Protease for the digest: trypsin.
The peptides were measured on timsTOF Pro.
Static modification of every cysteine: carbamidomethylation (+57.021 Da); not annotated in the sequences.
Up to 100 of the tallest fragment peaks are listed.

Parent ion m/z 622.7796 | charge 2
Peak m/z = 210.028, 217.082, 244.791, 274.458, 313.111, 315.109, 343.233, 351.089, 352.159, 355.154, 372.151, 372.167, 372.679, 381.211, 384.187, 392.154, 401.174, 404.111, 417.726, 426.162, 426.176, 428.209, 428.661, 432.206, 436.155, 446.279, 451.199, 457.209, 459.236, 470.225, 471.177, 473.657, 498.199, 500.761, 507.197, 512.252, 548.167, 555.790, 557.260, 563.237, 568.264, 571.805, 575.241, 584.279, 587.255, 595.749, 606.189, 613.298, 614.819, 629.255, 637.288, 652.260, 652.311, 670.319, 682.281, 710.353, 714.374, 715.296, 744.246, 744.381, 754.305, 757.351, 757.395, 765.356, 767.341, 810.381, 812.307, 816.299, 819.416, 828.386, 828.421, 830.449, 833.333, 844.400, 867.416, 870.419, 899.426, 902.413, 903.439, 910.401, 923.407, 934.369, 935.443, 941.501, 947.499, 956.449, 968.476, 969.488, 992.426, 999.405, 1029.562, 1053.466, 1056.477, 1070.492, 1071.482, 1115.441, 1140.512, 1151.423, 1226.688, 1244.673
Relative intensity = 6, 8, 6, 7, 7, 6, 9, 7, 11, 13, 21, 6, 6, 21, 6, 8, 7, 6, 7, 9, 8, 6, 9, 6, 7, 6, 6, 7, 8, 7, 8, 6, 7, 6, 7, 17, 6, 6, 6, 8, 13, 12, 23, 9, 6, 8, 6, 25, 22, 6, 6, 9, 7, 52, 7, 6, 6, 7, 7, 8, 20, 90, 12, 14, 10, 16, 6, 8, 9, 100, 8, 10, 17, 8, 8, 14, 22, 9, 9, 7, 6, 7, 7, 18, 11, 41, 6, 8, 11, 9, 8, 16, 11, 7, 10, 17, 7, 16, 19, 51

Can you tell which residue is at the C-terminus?
The residue is lysine (K).

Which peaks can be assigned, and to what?
381.21: y3
512.25: y4
613.30: y5
670.32: y6
757.35: y7
828.39: y8
899.43: y9
956.45: y10
1070.49: y11
575.24: b7
652.31: y6-H2O
810.38: y8-H2O
1053.47: y11-NH3
471.18: b6-NH3
715.30: b9-H2O

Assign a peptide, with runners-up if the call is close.
SSNGAASGTMSFK (very strong, 99%)

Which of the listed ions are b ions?
b7.

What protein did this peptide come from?
Alpha-2-macroglobulin-like (LOC113115108, A0A6P6QY51, Carassius auratus), residues 546 to 558; it is shared, with other genes numbering 5.